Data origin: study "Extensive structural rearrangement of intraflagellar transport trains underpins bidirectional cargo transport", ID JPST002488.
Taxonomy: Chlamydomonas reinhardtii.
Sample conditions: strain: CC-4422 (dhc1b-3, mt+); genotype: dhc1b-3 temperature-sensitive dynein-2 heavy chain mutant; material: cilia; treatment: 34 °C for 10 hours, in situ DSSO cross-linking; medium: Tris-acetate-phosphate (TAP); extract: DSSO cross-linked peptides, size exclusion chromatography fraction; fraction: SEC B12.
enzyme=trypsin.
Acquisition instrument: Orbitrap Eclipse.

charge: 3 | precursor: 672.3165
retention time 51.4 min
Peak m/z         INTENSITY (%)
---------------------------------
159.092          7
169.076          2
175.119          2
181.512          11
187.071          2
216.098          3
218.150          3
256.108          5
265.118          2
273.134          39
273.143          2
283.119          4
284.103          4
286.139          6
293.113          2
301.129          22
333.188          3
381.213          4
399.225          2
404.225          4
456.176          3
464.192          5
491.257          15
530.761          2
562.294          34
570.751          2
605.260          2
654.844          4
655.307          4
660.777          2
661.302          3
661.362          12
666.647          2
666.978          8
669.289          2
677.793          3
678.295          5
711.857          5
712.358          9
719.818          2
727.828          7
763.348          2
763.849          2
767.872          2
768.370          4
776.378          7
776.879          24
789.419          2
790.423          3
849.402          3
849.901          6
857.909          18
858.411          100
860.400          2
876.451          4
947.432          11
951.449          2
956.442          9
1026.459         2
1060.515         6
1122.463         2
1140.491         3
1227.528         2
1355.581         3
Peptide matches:
1. NWYEDRFQSQVASATGR 99%
Modified residues: none
Elemental formula: C87H127N27O29
Monoisotopic mass: 2013.9293 Da
Mass error: -0.8 ppm
Protein match: Uncharacterized protein (CHLRE_13g573500v5, A8HSW0)
Position in protein: 25-41
Measured neutral mass: 2013.928 Da
Order taken from the database: N1-W2, D5-Q8, T15-G16
Identified fragments: imm(W) (159.09); y1 (175.12); internal QS (216.10); internal YE-CO (265.12); a2 (273.13); b2-H2O (283.12); b2-NH3 (284.10); internal YE (293.11); b2 (301.13); y3 (333.19); y4 (404.23); b3 (464.19); y5 (491.26); y6 (562.29); y7 (661.36); precursor-NH3³⁺ (666.65); b10²⁺ (677.79); y13²⁺ (711.86); y14-NH3²⁺ (767.87); y14²⁺ (776.38); y8 (789.42); y15-NH3²⁺ (849.40); y15-NH3²⁺ isotope (849.90); y15²⁺ (857.91); y9 (876.45); b8-NH3 (1122.46)